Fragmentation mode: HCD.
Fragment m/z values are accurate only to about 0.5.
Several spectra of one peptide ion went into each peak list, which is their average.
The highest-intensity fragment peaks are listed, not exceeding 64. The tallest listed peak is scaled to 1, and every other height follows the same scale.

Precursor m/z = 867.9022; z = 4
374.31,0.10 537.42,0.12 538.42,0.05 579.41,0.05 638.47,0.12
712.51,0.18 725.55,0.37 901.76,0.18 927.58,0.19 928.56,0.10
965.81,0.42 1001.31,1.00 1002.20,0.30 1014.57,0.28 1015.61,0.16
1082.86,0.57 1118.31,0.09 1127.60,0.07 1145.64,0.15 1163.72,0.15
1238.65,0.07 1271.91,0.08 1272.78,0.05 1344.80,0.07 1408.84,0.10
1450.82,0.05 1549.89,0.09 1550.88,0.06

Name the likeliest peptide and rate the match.
DRELPTPDEGAGLVVHDAGAYC(+57.02)MSMASTYNLK (0.98)

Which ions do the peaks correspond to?
  374.31 y3
  537.42 y4
  538.42 y4 isotope
  638.47 y5
  712.51 b6
  725.55 y6
  901.76 b17++
  927.58 y8
  928.56 y8 isotope
  965.81 b19++
  1001.31 b20++
  1014.57 y9
  1015.61 y9 isotope
  1082.86 b21++
  1127.60 y10-H2O
  1145.64 y10
  1163.72 b11-H2O
  1238.65 b12
  1271.91 b24++
  1450.82 b14
  1549.89 b15
  1550.88 b15 isotope

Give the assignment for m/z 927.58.
The ion observed at m/z 927.58 is y8. It represents the last 8 residues (MASTYNLK), charge 1+.

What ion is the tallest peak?
The peak at m/z 1001.31 is b20++: the first 20 residues (DRELPTPDEGAGLVVHDAGA), charge 2+.

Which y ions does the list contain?
y3, y4, y5, y6, y8, y9 and y10.

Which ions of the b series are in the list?
b6, b12, b14, b15, b17, b19, b20, b21 and b24.